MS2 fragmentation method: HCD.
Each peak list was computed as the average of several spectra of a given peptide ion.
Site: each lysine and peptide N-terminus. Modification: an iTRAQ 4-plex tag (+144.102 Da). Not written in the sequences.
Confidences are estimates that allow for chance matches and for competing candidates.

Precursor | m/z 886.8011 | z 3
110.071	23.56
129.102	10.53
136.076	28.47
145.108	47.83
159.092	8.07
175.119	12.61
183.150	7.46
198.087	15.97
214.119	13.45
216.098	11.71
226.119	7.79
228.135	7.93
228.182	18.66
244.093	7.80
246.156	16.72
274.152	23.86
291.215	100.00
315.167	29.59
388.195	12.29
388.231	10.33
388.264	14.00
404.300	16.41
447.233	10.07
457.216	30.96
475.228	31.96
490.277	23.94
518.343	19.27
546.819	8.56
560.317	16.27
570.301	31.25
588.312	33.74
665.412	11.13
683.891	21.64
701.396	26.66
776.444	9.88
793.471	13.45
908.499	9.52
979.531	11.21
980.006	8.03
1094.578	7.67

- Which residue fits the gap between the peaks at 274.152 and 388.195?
  Difference 114.043, in line with asparagine (N) (residue mass 114.043).

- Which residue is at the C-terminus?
  Lysine, symbol K.

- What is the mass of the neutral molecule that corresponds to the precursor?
  It is 2657.381 Da, since (m/z − 1.00728) × 3 gives that value.

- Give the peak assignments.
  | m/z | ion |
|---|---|
| 291.22 | y1 |
| 518.34 | y3 |
| 665.41 | y4 |
| 793.47 | y5 |
| 908.50 | y6 |
| 1094.58 | y7 |
| 683.89 | y8^2 |
| 274.15 | b1 |
| 388.20 | b2 |
| 475.23 | b3 |
| 588.31 | b4 |
| 701.40 | b5 |
| 388.23 | y2-NH3 |
| 776.44 | y5-NH3 |
| 457.22 | b3-H2O |
| 570.30 | b4-H2O |
| 246.16 | a1 |
| 447.23 | a3 |
| 560.32 | a4 |
| 198.09 | int QS-H2O |
| 216.10 | int QS |
| 228.14 | int IN |
| 244.09 | int DQ |
| 315.17 | int NSL |
| 159.09 | immonium W |
| 145.11 | cleaved tag |

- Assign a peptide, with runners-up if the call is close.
  ENSLLFNQSDKWDQFINK
Confidence in the match: 99%

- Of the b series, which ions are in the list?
  b1, b2, b3, b4 and b5.

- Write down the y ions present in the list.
  y1, y3, y4, y5, y6, y7 and y8.

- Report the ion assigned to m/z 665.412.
  The peak at m/z 665.412 belongs to y4, i.e. the last 4 residues (FINK), charge 1+.